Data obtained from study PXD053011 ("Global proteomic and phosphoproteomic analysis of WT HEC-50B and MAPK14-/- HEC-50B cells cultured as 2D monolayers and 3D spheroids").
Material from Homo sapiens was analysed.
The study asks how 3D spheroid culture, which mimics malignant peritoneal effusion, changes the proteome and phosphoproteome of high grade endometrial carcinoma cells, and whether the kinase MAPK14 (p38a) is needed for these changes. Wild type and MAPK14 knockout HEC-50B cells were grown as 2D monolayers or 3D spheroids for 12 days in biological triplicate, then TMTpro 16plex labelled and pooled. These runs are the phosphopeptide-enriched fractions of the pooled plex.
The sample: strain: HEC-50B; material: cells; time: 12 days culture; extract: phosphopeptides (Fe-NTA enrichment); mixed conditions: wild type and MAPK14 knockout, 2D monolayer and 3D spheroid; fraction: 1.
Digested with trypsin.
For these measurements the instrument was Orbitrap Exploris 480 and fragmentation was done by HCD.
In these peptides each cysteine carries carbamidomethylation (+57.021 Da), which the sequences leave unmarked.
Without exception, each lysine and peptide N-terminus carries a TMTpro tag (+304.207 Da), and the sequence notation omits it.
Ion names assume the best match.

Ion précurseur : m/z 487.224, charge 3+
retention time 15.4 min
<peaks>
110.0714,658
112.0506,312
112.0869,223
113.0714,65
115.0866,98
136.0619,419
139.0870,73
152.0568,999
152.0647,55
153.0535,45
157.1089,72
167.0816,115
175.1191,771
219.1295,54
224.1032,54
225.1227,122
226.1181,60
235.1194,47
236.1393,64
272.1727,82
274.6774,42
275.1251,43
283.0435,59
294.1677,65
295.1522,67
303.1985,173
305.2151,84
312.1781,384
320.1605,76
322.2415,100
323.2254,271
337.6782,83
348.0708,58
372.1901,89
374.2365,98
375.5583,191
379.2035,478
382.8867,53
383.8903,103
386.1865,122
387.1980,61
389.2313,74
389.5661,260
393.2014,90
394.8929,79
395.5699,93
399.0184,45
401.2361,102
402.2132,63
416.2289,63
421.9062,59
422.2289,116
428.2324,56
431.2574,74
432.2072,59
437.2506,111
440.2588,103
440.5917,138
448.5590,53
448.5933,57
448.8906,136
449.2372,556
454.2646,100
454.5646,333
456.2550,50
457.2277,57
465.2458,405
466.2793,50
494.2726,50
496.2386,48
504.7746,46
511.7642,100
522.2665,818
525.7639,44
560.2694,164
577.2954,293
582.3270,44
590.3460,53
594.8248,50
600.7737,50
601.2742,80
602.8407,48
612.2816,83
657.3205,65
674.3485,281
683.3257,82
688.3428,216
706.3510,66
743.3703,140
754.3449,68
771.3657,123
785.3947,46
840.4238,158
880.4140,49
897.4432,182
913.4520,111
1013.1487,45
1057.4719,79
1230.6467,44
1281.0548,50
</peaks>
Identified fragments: 522.2665 is b2, 175.1191 is y1, 110.0714 is H immonium, 449.2372 is y3, 465.2458 is b1, 312.1781 is y2, 454.5646 is precursor-H3PO4^3, 577.2954 is y4, 674.3485 is y5, 112.0869 is R-NH3 immonium, 688.3428 is b4-H3PO4, 897.4432 is y8-H3PO4, 560.2694 is y4-NH3, 840.4238 is y7-H3PO4, 743.3703 is y6-H3PO4, 225.1227 is y3^2, 913.4520 is b6-H3PO4, 437.2506 is a1, 372.1901 is y6-H3PO4^2, 305.2151 is intact tag, 337.6782 is y5^2, 157.1089 is y1-H2O, 295.1522 is y2-NH3, 657.3205 is y5-NH3, 294.1677 is y2-H2O, 226.1181 is int(PQ), 432.2072 is y3-NH3, 494.2726 is a2, 785.3947 is b5-H3PO4, 525.7639 is b7-H3PO4^2, 275.1251 is int(HH)
Match: CGPS[Phospho]PQHHR, 99%
PTMs: phosphorylation on S4
Chemical formula: C51[13C]7H92N19[15N]2O19PS
Monoisotopic mass: 1458.6512 Da
Intensity explained: 47%
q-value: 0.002
Source protein: FYVE, RhoGEF and PH domain-containing protein 1 (FGD1, P98174)
Measured neutral mass: 1458.650 Da
Cleavage: one end was not made by the enzyme
Order taken from the database: P3-S4